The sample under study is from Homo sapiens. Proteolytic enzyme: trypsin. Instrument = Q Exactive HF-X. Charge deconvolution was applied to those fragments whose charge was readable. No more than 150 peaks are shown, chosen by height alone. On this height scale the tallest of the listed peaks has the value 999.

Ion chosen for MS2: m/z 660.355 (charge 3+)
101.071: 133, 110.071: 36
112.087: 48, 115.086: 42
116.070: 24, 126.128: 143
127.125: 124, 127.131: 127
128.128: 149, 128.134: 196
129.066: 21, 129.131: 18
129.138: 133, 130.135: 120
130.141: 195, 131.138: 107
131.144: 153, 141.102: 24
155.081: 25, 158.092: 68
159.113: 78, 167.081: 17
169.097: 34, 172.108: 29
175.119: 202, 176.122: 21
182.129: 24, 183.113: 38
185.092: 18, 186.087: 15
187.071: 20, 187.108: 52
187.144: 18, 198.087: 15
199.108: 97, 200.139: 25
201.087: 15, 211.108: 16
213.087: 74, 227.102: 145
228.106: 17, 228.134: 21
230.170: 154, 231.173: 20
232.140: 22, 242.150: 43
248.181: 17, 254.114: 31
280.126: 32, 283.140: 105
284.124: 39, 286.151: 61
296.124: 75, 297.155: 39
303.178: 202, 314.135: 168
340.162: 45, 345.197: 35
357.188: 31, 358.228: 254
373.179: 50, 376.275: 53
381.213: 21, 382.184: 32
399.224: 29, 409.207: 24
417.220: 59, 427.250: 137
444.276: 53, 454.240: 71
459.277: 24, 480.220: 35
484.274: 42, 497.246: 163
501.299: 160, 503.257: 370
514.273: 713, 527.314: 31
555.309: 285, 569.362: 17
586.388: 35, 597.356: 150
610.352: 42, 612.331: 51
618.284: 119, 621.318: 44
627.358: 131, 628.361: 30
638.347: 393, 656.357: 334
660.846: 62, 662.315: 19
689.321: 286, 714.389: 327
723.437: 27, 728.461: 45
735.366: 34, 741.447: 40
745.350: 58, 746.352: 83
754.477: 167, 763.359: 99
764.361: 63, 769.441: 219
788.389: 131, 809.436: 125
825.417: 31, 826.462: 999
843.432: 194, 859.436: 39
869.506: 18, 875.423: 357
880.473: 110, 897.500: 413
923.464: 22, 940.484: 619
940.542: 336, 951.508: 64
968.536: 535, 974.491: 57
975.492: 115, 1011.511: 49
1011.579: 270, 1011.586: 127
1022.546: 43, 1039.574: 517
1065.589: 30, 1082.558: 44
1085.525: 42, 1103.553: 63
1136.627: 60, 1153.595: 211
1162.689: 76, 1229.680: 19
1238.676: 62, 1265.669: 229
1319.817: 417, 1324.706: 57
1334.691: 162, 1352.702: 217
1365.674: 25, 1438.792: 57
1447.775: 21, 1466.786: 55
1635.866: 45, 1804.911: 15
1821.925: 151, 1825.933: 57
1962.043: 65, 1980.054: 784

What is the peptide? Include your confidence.
- (tmt)-DRLPDAAAPESLPGQGR	95%

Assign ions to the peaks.
y1+ +R 175.12 | y2+ +G 232.14 | y4+ +GQ 417.22 | y5+ +P 514.27 | y6+ +L 627.36 | y7+ +S 714.39 | y8+ +E 843.43 | y9+ +P 940.48 | y11+ +AA 1082.56 | y12+ +A 1153.60 | y14+ +PD 1365.67 | b1+ +(tmt)-D 345.20 | b2+ +R 501.30 | b5+ +LPD 826.46 | b6+ +A 897.50 | b7+ +A 968.54 | b8+ +A 1039.57 | b9+ +P 1136.63 | b10+ +E 1265.67 | b11+ +S 1352.70 | y1-NH3+ 158.09 | y5-NH3+ 497.25 | y8-H2O+ 825.42 | y9-NH3+ 923.46 | b2-NH3+ 484.27 | b2-H2O++ 242.15 | b3-NH3+ 597.36 | b5-NH3+ 809.44 | b6-NH3+ 880.47 | b7-NH3+ 951.51 | b8-NH3+ 1022.55 | b11-H2O+ 1334.69 | b12-H2O+ 1447.78 | a3+ 586.39 | a6+ 869.51 | a7+ 940.54 | a8+ 1011.58 | a11+ 1324.71 | internal AP-CO 141.10 | internal PG 155.08 | internal AP 169.10 | internal PD-CO 185.09 | internal GQ 186.09 | internal DA 187.07 | internal PE-CO 199.11 | internal PD 213.09 | internal PE 227.10 | internal PGQ 283.14 | internal PDA 284.12 | internal PES-H2O 296.12 | internal PES 314.14 | internal PGQG 340.16 | imm. Q 101.07 | imm. R-NH3 112.09 | cleaved tag 230.17 | reporter 126.13 | reporter 127.13 | reporter 127.13 | reporter 128.13 | reporter 128.13 | reporter 129.13 | reporter 129.14 | reporter 130.14 | reporter 130.14 | reporter 131.14 | reporter 131.14 | y1+ M+1 176.12 | internal PE M+1 228.11 | cleaved tag M+1 231.17 | y6+ M+1 628.36

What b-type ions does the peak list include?
b1, b2, b5, b6, b7, b8, b9, b10 and b11.

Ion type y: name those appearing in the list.
y1, y2, y4, y5, y6, y7, y8, y9, y11, y12 and y14.

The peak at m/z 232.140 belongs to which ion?
m/z: 232.140 | Ion: y2+ | Description: the last 2 residues (GR), charge 1+

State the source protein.
Ankyrin repeat domain-containing protein SOWAHC (SOWAHC, Q53LP3), residues 116 to 132.